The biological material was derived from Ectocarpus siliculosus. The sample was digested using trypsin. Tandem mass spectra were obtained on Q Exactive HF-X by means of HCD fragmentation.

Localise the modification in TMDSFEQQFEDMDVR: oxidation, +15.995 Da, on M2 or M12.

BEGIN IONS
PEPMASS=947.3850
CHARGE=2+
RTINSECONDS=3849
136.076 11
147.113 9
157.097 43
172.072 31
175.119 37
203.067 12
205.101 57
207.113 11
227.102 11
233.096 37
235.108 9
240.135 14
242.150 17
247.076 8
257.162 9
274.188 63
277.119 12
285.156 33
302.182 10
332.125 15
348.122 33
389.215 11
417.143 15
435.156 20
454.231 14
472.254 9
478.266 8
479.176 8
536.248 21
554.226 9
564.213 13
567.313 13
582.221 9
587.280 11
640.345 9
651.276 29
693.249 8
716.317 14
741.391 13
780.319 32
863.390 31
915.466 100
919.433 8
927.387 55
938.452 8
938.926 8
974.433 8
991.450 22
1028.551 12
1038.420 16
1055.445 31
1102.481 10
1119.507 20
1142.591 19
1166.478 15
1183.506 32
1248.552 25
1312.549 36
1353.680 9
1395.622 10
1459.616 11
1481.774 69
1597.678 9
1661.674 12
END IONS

Placement on M12 fits b2 at 233.096, y7 at 927.387 and y10 at 1312.549; placement on M2 does not. The modified site is M12, giving TMDSFEQQFEDM(+15.99)DVR.

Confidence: 99%
What each peak is: y1 at 175.119, internal DS at 203.067, a2 at 205.101, internal SF-28 at 207.113, b2 at 233.096, internal SF at 235.108, internal MD at 247.076, y2-17 at 257.162, y2 at 274.188, internal FE at 277.119, b3 at 348.122, y3 at 389.215, b4-18 at 417.143, b4 at 435.156, y4-64 at 472.254, internal DSFE at 479.176, y4 at 536.248, a5 at 554.226, b5-18 at 564.213, b5 at 582.221, y5-64 at 587.280, y5 at 651.276, b6-18 at 693.249, y6-64 at 716.317, y6 at 780.319, y7-64 at 863.390, y7 at 927.387, y8-64 at 991.450, y8-17 at 1038.420, y8 at 1055.445, y9-64 at 1119.507, y9-17 at 1166.478, y9 at 1183.506, y10-64 at 1248.552, y10 at 1312.549, y11-64 at 1395.622, y11 at 1459.616, y13-64 at 1597.678, y13 at 1661.674